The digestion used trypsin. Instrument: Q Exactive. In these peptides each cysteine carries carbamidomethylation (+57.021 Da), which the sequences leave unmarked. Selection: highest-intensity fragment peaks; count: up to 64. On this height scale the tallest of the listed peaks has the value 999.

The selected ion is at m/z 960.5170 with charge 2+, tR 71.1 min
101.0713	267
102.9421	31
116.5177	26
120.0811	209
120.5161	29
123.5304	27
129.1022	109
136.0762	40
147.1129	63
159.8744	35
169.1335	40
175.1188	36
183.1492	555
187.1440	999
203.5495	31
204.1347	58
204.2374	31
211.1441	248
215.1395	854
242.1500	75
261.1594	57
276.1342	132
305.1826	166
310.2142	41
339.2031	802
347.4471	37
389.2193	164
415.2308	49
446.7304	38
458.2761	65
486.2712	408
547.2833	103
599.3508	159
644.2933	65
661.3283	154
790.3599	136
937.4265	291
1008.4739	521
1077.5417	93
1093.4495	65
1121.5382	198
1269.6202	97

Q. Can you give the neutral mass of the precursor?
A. In daltons, 1919.019, from (m/z − 1.00728) × 2.

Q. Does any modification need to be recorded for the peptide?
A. Negative.

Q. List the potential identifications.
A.
1. TIVPLQFIAFENNQTGK 99%

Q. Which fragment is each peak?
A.
- Imm-Q, 101.0713
- Imm-F, 120.0811
- y1-H2O, 129.1022
- y1, 147.1129
- int PL-CO, 183.1492
- a2, 187.1440
- y2, 204.1347
- int PL, 211.1441
- b2, 215.1395
- int LQ, 242.1500
- int FI, 261.1594
- int QF, 276.1342
- y3, 305.1826
- int IVP, 310.2142
- int PLQ, 339.2031
- int LQF, 389.2193
- y4-H2O, 415.2308
- int PLQF, 486.2712
- y5, 547.2833
- int PLQFI, 599.3508
- y6-NH3, 644.2933
- y6, 661.3283
- y7, 790.3599
- y8, 937.4265
- y9, 1008.4739

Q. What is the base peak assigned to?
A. m/z 187.1440, ion a2, the first 2 residues (TI), charge 1+, minus CO.

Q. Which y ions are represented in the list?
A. y1, y2, y3, y5, y6, y7, y8 and y9.

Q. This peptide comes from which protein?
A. Glucose-6-phosphate isomerase (pgi, A0A0B7H033, Treponema phagedenis), residues 396 to 412.

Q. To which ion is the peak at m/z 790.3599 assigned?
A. The peak at m/z 790.3599 is y7: the last 7 residues (ENNQTGK), charge 1+.